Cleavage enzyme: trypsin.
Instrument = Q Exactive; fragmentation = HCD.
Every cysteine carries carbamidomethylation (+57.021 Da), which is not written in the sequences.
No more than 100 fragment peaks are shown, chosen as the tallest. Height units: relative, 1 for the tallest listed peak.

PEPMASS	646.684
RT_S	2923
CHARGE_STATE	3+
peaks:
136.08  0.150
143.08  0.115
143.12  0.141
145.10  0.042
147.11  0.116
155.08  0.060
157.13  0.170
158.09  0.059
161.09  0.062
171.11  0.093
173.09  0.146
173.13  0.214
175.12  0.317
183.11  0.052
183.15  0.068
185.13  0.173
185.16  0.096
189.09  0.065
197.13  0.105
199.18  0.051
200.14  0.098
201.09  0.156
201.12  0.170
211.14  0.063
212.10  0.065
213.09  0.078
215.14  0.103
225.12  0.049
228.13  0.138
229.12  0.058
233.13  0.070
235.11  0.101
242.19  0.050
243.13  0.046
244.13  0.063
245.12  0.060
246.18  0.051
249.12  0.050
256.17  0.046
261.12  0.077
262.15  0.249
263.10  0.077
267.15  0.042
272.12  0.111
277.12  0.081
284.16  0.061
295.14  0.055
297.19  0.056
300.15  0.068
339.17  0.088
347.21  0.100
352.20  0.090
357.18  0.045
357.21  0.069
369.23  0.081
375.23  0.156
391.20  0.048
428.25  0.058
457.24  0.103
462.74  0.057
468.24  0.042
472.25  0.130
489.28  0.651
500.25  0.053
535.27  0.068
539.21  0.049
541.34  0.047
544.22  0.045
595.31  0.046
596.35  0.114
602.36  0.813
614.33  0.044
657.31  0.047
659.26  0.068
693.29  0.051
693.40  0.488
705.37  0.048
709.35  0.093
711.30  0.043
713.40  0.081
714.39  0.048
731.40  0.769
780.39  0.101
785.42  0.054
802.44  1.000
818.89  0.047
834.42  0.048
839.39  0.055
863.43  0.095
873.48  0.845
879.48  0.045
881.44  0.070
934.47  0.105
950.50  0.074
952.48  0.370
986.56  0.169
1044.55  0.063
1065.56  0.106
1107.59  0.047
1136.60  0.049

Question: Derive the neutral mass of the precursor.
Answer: (m/z − 1.00728) × 3 = 1937.030 Da.

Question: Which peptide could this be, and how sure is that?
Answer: IKDFFETALAAELNLSR (0.99)

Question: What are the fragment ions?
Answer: [(143.08, "AA internal"), (145.10, "TA-CO internal"), (155.08, "TA-H2O internal"), (157.13, "AL-CO internal"), (158.09, "y(1)-NH3"), (173.09, "TA internal"), (173.13, "LS-CO internal"), (175.12, "y(1)"), (183.11, "LS-H2O internal"), (185.13, "AL internal"), (200.14, "LN-CO internal"), (201.09, "AE internal"), (201.12, "LS internal"), (215.14, "EL-CO internal"), (225.12, "EL-H2O internal"), (228.13, "LN internal"), (235.11, "DF-CO internal"), (242.19, "b(2)"), (243.13, "EL internal"), (244.13, "b(4)-NH3++"), (245.12, "y(2)-NH3"), (249.12, "FE-CO internal"), (256.17, "ALA internal"), (262.15, "y(2)"), (263.10, "DF internal"), (267.15, "FF-CO internal"), (272.12, "AAE internal"), (277.12, "FE internal"), (295.14, "FF internal"), (339.17, "ELN-H2O internal"), (357.18, "ELN internal"), (357.21, "b(3)"), (375.23, "y(3)"), (391.20, "KDF internal"), (428.25, "LNLS internal"), (472.25, "y(4)-NH3"), (489.28, "y(4)"), (539.21, "DFFE internal"), (602.36, "y(5)"), (713.40, "y(6)-H2O"), (731.40, "y(6)"), (780.39, "b(6)"), (785.42, "y(7)-NH3"), (802.44, "y(7)"), (863.43, "b(7)-H2O"), (873.48, "y(8)"), (881.44, "b(7)"), (934.47, "b(8)-H2O"), (952.48, "b(8)"), (986.56, "y(9)"), (1065.56, "b(9)"), (1136.60, "b(10)")]

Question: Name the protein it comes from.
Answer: Aspartate--ammonia ligase (asnA, A3DBI1, Acetivibrio thermocellus), residues 30 to 46.

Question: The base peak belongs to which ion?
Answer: m/z 802.44 is y(7): the last 7 residues (AELNLSR), charge 1+.

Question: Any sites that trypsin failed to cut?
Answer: Cleavage did not occur after K2; the total is 1.

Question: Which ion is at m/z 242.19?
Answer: That's b(2) at m/z 242.19, in other words the first 2 residues (IK), charge 1+.